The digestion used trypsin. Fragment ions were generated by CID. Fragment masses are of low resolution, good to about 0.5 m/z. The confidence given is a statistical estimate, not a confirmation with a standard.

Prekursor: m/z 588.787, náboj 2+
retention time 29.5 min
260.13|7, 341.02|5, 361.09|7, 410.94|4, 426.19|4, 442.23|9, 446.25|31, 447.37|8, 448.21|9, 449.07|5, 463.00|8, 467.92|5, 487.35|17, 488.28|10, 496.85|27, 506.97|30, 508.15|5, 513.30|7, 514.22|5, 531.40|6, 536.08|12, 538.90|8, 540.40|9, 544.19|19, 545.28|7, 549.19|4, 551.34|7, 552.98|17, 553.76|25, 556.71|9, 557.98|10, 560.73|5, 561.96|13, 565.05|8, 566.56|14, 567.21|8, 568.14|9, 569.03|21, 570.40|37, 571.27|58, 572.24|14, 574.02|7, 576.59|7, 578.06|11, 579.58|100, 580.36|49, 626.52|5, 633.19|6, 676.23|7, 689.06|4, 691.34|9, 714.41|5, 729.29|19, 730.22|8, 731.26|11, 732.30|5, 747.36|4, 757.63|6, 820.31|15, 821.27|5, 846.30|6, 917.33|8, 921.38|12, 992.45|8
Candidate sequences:
* ALATEM(+15.99)GPNTR	99%
Calculated mass: 1175.5605 Da | Share of listed intensity explained: 27% | Bonds covered: 6 of 10 | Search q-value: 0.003 | Order not fixed by the main ion series: A1-L2, P8-R11
Fragment matches: {"precursor-H2O^2": 579.58, "y9^2": 496.85, "y5": 544.19, "y4": 487.35, "y7": 820.31, "y8": 921.38, "y6": 691.34, "y9": 992.45, "y5 M+1": 545.28, "b6": 633.19, "y7 M+1": 821.27}